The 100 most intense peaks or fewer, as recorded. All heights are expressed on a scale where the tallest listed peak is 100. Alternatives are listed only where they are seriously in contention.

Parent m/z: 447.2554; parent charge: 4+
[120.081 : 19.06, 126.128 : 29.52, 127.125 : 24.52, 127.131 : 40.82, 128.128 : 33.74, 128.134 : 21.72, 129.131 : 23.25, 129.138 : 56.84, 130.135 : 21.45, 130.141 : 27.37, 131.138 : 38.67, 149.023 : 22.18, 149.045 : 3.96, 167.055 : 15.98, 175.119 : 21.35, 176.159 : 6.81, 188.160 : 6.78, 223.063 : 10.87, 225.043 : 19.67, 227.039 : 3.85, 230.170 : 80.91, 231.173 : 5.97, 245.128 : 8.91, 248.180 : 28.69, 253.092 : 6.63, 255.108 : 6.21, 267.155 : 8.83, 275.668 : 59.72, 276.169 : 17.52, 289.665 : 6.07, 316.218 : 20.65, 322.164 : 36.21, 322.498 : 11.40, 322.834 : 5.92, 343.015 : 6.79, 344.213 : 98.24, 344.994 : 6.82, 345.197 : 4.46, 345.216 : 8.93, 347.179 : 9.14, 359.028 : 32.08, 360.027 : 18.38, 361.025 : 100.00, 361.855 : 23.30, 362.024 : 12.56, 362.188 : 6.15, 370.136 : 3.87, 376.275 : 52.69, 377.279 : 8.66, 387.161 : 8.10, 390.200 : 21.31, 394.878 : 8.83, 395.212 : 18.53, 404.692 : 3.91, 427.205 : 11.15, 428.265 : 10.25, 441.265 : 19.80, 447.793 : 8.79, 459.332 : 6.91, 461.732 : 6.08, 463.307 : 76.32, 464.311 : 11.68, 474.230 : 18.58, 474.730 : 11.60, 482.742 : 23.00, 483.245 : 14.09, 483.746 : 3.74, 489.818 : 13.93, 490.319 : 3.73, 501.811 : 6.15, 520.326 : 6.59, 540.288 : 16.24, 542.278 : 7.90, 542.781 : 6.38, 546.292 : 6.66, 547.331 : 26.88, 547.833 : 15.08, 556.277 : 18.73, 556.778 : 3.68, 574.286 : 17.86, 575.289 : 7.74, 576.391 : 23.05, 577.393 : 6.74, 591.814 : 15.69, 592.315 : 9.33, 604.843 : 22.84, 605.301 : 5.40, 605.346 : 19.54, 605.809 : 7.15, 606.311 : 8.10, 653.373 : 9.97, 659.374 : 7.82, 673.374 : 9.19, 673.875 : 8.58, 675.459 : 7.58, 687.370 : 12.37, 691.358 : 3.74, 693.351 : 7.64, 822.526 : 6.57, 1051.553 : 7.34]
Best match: (tmt)-NPHN(deam)DRFVLSK(tmt)
Reliability: 99%
Other candidates: none
Mods: a TMT 6/10/11-plex tag on the N-terminus, deamidation on N4 and a TMT 6/10/11-plex tag on K11 | Elemental formula: C74[13C]8H130N20[15N]2O22 | Calculated monoisotopic mass: 1784.9939 Da | Error: -0.8 ppm | Share of listed intensity explained: 61% | Backbone bonds with an ion: 10 of 10 | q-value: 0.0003 | Protein match: Transketolase (TKT, P29401) | Location: 65-75 | Organism: Homo sapiens | Observed mass: 1784.992 Da | Order not shown by the fragments: none
Peak identities:
b1 344.213
cleaved tag 230.170
y2 463.307
reporter 129.138
y1 376.275
reporter 127.131
reporter 131.138
b6^3 322.164
reporter 128.128
reporter 126.128
reporter 130.141
y7^2 547.331
reporter 127.125
reporter 129.131
y3 576.391
b6^2 482.742
y8^2 604.843
reporter 128.134
reporter 130.135
a1 316.218
b2 441.265
y8^2 M+1 605.346
Imm-F 120.081
b7^2 556.277
b6-NH3^2 474.230
y7^2 M+1 547.833
b6^2 M+1 483.245
y6^2 489.818
y2 M+1 464.311
b6-NH3^2 M+1 474.730
b6^3 M+1 322.498
y9^2 673.374
b4^2 347.179
b1 M+1 345.216
y1 M+1 377.279
y9^2 M+1 673.875
int. N(deam)DR 387.161
b8^2 M+1 606.311
b4 693.351
y4 675.459
b8^2 605.809
y3 M+1 577.393
int. HN(deam) 253.092
y5 822.526
b3^2 289.665
cleaved tag M+1 231.173
b6^3 M+2 322.834
b5^2 404.692
b6^2 M+2 483.746
y6^2 M+1 490.319
b7^2 M+1 556.778

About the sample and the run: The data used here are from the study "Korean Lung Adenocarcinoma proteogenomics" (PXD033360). The sample was taken from Homo sapiens. Sample details: material: lung tissue; clinical group: never-smoker lung adenocarcinoma without EGFR or ALK alteration; extract: tryptic peptides, high-pH reversed-phase fraction, global proteome; fraction: 20. For digestion, trypsin was used. MS instrument: Q Exactive | fragmentation: HCD.